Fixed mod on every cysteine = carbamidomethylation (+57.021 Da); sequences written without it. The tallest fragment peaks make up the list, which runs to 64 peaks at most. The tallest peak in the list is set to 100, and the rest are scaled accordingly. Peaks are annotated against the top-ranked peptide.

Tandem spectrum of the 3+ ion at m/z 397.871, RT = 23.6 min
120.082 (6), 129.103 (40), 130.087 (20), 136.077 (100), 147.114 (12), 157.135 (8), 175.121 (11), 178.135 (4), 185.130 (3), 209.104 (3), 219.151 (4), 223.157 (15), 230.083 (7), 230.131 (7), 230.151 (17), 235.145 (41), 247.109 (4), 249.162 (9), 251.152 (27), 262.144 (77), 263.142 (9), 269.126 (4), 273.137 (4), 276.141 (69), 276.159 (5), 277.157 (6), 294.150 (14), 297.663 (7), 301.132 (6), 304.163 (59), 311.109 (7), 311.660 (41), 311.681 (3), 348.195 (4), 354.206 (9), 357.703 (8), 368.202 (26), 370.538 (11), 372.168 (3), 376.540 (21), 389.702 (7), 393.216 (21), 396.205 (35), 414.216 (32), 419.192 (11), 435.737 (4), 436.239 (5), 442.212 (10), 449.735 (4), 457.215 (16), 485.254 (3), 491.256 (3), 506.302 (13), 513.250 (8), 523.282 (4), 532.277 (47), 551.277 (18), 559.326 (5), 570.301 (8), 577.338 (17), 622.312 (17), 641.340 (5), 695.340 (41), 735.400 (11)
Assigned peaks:
y1 147.114
y2 294.150
y3 457.215
y4 570.301
y5 641.340
y6^2 389.702
b2 251.152
b3 414.216
b4 551.277
b4^2 276.141
b5 622.312
b5^2 311.660
b6 735.400
b6^2 368.202
b7^2 449.735
y1-H2O 129.103
y1-NH3 130.087
y2-CH4SO 230.151
y3-CH4SO 393.216
y4-CH4SO 506.302
y5-CH4SO 577.338
y6-CH4SO^2 357.703
b3-H2O 396.205
a2 223.157
a4 523.282
precursor-CH4SO^3 376.540
internal AL-CO 157.135
internal AL 185.130
internal HA 209.104
internal LY-CO 249.162
internal YH-CO 273.137
internal LY 277.157
internal YH 301.132
internal YM[+15.9949] 311.109
internal ALY 348.195
internal YHA 372.168
internal LYHA 485.254
imm Y 136.077
Suggested sequence: HLYHALYM[+15.9949]K
Confidence: 99%
Mods: oxidation on M8
Formula: C56H82N14O13S
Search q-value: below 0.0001
Protein match: Ribosomal protein L19 (LOC113496638, A0A7E5VTX2)
Organism: Trichoplusia ni
Measured neutral mass: 1190.591 Da
Residues whose order the peaks leave open: H1-L2

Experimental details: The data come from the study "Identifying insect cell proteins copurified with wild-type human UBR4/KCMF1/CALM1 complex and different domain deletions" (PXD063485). Taxonomy: Trichoplusia ni. Recorded for this sample: strain: High Five cells; material: purified recombinant human UBR4/KCMF1/CALM1 complex with copurified insect proteins; extract: HisTrap affinity and size-exclusion purification. The digestion used trypsin. The mass spectrometer used was Orbitrap Exploris 480, with HCD as the fragmentation method.